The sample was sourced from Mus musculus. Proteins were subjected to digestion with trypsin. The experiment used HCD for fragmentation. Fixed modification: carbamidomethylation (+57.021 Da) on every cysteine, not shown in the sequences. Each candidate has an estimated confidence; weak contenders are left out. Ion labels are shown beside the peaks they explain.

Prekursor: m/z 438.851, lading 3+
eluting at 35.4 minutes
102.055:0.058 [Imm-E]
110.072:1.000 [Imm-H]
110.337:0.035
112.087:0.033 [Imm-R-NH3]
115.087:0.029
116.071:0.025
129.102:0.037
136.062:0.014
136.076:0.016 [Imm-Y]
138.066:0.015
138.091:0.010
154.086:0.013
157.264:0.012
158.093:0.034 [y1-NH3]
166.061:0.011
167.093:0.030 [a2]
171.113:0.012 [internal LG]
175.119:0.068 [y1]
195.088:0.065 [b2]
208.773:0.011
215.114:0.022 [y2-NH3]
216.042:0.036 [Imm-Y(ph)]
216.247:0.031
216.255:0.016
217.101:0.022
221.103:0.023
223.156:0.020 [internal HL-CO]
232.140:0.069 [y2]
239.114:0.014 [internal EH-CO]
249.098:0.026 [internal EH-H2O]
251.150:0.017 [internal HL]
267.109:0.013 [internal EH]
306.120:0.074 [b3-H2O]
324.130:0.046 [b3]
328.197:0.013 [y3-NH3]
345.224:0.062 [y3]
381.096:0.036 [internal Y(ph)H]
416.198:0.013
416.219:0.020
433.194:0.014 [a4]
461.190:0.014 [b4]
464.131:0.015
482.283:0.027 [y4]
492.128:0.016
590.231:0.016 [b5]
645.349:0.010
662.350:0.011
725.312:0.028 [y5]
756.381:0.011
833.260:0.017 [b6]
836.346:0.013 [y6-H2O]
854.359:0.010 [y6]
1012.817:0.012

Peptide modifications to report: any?
Yes, the peptide is modified: phosphorylation on Y6.

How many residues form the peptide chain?
10 residues.

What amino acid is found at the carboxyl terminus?
Residue: arginine (R).

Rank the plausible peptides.
HGEHEY(ph)HLGR
Probability correct: 99%

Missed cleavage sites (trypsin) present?
No missed cleavages.

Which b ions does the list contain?
b2, b3, b4, b5 and b6.